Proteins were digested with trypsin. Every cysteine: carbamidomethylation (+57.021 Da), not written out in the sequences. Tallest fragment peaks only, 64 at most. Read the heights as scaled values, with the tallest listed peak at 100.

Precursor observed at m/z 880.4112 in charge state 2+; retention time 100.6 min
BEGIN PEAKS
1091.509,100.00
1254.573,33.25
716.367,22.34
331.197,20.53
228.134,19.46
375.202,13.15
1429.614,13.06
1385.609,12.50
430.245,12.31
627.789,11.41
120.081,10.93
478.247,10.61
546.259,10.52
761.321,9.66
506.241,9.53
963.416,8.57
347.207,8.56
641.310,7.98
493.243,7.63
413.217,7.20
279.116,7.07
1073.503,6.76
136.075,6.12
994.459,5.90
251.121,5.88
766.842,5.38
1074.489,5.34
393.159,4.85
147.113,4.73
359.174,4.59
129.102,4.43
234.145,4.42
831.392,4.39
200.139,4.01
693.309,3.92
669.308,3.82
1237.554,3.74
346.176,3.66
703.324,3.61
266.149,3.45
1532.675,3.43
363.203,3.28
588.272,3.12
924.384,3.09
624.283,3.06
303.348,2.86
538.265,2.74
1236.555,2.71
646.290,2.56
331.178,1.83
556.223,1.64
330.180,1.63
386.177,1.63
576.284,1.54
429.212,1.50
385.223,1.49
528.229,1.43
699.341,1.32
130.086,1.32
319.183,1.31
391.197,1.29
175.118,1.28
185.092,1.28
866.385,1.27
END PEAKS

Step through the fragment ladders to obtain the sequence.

The precursor is at m/z 880.4112, its charge is 2+, and its neutral mass is 1758.808 Da.

Reading the y ions from the C-terminus, with water plus a proton (19.018) as the start:
y1 147.113: +128.095 = K
y2 234.145: +87.032 = S
y3 331.197: +97.052 = P
y? 716.367: +385.170 = a gap (residues unknown)
y? 831.392: +115.025 = D
y? 994.459: +163.067 = Y
y? 1091.509: +97.050 = P
y? 1254.573: +163.064 = Y
y? 1385.609: +131.036 = M
y? 1532.675: +147.066 = F
The gap from the last y ion to the whole peptide (MH+) is 227.14, which corresponds to a gap, perhaps A + R, or L/I + N, or Q + V

b ladder from the N-terminus, baseline proton = 1.007:
b? 228.134: +227.127 = a gap, perhaps A + R, or L/I + N, or Q + V
b? 375.202: +147.068 = F
b? 506.241: +131.039 = M
b? 669.308: +163.067 = Y
b? 1429.614: +760.306 = a gap (residues unknown)
Gap between the last b ion and the whole peptide (MH+, less water): 312.19 = perhaps R + R

That gives (227.127 Da)FMYPYD(385.170 Da)PSK; these steps do not settle the rest.

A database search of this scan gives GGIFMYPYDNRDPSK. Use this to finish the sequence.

The gap of 227.127 is GGI, calculated 227.127.
The gap of 385.170 is NRD, calculated 385.171.
Its calculated mass is 1758.804 Da, and the precursor gives 1758.808.

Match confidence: 99%
Fragment ions: 147.113 y1 | 234.145 y2 | 331.197 y3 | 716.367 y6 | 831.392 y7 | 994.459 y8 | 1091.509 y9 | 546.259 y9^2 | 1254.573 y10 | 627.789 y10^2 | 1385.609 y11 | 693.309 y11^2 | 1532.675 y12 | 766.842 y12^2 | 228.134 b3 | 375.202 b4 | 506.241 b5 | 669.308 b6 | 1429.614 b12 | 129.102 y1-H2O | 130.086 y1-NH3 | 699.341 y6-NH3 | 1073.503 y9-H2O | 1074.489 y9-NH3 | 1236.555 y10-H2O | 1237.554 y10-NH3 | 200.139 a3 | 347.207 a4 | 478.247 a5 | 641.310 a6 | 185.092 internal PS | 251.121 internal FM-CO | 279.116 internal FM | 386.177 internal DNR | 646.290 internal PYDNR | 761.321 internal PYDNRD | 120.081 Imm-F | 136.075 Imm-Y